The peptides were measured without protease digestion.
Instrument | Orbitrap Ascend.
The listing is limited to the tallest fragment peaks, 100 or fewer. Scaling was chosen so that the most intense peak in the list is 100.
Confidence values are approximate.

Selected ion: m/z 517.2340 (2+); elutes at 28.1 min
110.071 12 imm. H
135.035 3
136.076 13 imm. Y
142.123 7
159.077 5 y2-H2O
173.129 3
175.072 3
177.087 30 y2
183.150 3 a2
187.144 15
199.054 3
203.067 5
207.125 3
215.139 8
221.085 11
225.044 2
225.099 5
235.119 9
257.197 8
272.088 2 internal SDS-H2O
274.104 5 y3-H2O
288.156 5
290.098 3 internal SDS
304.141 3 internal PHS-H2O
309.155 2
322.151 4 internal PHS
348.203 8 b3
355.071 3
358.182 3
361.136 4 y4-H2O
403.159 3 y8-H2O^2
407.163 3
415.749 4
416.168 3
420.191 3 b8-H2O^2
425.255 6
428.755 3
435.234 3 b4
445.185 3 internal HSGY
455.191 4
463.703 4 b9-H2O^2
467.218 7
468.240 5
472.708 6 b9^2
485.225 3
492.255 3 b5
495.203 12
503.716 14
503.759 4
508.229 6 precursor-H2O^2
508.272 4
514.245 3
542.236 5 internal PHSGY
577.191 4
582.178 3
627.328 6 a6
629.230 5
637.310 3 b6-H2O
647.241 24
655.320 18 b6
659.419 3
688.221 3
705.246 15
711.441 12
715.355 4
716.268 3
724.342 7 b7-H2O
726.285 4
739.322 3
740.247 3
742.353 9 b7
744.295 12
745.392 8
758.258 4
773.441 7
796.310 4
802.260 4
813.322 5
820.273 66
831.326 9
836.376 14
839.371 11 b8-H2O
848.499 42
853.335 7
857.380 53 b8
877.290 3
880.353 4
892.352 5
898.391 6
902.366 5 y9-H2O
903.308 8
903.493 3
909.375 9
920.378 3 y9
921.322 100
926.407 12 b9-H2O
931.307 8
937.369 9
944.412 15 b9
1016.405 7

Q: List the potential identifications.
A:
1. LPHSGYSDSA | 0.99

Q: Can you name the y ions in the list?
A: y2 and y9.

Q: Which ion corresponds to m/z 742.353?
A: At m/z 742.353: b7, corresponding to the first 7 residues (LPHSGYS), charge 1+.